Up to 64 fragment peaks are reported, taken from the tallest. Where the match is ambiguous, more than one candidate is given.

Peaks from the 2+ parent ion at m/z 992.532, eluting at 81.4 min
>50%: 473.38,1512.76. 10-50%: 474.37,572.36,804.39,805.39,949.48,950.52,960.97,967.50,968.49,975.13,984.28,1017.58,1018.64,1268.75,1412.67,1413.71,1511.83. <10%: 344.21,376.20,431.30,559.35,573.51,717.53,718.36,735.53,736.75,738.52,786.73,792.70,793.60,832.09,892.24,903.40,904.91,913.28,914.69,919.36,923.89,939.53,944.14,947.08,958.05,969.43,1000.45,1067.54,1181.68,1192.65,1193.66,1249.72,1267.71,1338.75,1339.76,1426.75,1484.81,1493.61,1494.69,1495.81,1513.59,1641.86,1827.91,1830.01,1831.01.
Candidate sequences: {"[TMT6plex]-NSQSASYPQGYVPK[TMT6plex]": "99%"}
Mods: a TMT 6/10/11-plex tag on the N-terminus and a TMT 6/10/11-plex tag on K14
Share of listed intensity explained: 42%
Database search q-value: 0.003
Species: Mus musculus
Observed mass: 1983.049 Da
Cleavage: one end was not made by the enzyme
Fragment annotation:
376.20	y1
473.38	y2
572.36	y3
735.53	y4
1017.58	y7
1267.71	y9
1338.75	y10
344.21	b1
431.30	b2
559.35	b3
804.39	b6
967.50	b7
1192.65	b9
1412.67	b11
1511.83	b12
718.36	y4-NH3
949.48	b7-H2O
1494.69	b12-NH3
939.53	a7
984.28	precursor-NH3²⁺
474.37	y2 isotope
573.51	y3 isotope

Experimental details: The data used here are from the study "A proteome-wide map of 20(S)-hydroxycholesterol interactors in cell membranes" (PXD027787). Material from Mus musculus was analysed. The sample: strain: NIH3T3; material: cell lysate; extract: biotinylated 20(S)-hydroxycholesterol probe pulldown; method: TMT6plex labelling, real-time search. The protease here was trypsin. Fragmentation type: CID. Expect fragment mass errors of up to 0.5 m/z.